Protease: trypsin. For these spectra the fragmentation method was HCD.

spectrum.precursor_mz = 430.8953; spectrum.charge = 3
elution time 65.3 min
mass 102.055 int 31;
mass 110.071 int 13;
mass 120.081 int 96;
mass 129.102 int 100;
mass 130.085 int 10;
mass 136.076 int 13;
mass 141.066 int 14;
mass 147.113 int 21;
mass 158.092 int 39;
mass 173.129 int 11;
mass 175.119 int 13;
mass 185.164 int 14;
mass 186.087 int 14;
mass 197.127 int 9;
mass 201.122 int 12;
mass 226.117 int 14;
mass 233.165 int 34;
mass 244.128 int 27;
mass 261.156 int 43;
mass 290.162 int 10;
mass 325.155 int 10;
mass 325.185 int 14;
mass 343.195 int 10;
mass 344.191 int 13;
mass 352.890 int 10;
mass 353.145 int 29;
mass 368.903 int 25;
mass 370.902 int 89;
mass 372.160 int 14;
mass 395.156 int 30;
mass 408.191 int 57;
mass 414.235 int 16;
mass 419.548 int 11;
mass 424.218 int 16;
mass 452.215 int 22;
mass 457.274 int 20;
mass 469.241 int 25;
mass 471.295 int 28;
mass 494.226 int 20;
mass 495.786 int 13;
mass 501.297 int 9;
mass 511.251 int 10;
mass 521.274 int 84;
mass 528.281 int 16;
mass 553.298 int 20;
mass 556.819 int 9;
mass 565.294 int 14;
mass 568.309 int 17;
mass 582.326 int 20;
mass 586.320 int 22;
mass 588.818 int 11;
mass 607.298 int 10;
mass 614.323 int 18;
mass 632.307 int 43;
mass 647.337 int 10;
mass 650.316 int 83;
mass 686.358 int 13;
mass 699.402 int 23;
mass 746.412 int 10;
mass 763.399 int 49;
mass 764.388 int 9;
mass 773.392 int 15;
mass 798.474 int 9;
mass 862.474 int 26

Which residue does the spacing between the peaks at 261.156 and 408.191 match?
The gap is 147.035, which matches methionine (M) with oxidation, residue mass 147.035.

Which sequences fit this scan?
NADKVLELM[Oxidation]NK
Certainty: almost certain, 99%

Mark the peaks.
129.102 = y1-18, 521.274 = y4, 650.316 = y5, 408.191 = y3, 763.399 = y6, 261.156 = y2, 632.307 = y5-18, 158.092 = a2, 102.055 = immonium E, 244.128 = y2-17, 862.474 = y7, 699.402 = y6-64, 586.320 = y5-64, 147.113 = y1, 553.298 = y9^2, 457.274 = y4-64, 528.281 = b5, 414.235 = ADKV internal, 186.087 = b2, 344.191 = y3-64, 495.786 = y8^2, 588.818 = y10^2, 343.195 = DKV internal, 511.251 = b5-17, 130.085 = y1-17, 798.474 = y7-64, 556.819 = y10-64^2

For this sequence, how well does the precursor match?
Theory gives m/z 430.8956; the error is then -0.7 ppm.

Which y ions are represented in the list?
y1, y2, y3, y4, y5, y6, y7, y8, y9 and y10.

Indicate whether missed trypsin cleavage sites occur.
1 in total, after K4.

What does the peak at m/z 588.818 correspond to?
mz=588.818; ion=y10^2; description=the last 10 residues (ADKVLELMNK), charge 2+